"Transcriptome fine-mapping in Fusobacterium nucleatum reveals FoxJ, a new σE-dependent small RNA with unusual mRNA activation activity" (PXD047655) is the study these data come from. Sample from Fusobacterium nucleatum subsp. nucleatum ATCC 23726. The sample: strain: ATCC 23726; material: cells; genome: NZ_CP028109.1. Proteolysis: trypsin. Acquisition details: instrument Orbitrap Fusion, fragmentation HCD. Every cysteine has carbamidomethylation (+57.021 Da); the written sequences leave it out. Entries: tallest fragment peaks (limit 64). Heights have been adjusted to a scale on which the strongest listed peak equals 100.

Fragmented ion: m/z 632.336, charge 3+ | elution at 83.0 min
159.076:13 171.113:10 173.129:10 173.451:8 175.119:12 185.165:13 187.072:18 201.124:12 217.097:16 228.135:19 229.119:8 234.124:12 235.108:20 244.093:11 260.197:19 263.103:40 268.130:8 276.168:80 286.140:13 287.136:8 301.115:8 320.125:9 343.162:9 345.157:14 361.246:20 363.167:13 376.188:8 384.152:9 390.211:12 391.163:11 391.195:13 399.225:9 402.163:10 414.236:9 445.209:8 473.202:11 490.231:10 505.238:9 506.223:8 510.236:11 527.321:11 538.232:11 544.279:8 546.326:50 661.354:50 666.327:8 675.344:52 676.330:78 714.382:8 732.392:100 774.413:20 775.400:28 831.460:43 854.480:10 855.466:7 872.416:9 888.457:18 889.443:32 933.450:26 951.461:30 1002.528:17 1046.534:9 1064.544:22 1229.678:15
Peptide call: ADGFFKPTSIVADGQTLK
Est. probability: 99%
Could also be: nothing close
Bonds covered: 12 of 17 | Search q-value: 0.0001 | Precursor neutral mass: 1893.986 Da
Peak assignments:
- a2, 159.08
- int. VA, 171.11
- int. SI-CO, 173.13
- b2, 187.07
- int. SI, 201.12
- b3, 244.09
- y2, 260.20
- int. PTS-H2O, 268.13
- int. PTS, 286.14
- int. GQT, 287.14
- int. DGQ, 301.12
- int. DGF, 320.13
- int. VADG, 343.16
- y3, 361.25
- a4, 363.17
- b4, 391.16
- int. PTSI, 399.23
- int. DGQT, 402.16
- int. KPTS, 414.24
- a5, 510.24
- b5, 538.23
- y5, 546.33
- y6, 661.35
- b6, 666.33
- b13^2+, 675.34
- y7-H2O, 714.38
- y7, 732.39
- y8, 831.46
- b9-H2O, 933.45
- b9, 951.46
- b10-H2O, 1046.53
- b10, 1064.54
- y12, 1229.68